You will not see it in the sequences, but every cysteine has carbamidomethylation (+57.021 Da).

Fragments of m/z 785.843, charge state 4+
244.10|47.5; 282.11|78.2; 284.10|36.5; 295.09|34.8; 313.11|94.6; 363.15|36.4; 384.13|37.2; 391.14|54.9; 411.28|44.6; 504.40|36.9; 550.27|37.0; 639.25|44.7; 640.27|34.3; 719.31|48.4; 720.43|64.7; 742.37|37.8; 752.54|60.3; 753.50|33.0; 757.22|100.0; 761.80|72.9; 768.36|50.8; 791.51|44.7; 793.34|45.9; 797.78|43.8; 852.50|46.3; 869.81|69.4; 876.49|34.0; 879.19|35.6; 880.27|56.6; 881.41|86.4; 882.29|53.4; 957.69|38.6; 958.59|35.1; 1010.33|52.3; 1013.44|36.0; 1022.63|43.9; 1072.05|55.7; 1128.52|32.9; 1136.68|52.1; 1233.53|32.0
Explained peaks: no ion series assigned
Proposed peptide: unidentified
Observed mass: 3139.343 Da

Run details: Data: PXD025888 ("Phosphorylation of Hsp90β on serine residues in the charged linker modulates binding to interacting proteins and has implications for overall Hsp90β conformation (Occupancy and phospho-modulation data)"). Taxon: Homo sapiens. Tandem mass spectra were obtained on Orbitrap Fusion. The fragment scans are low resolution (about ±0.5 m/z).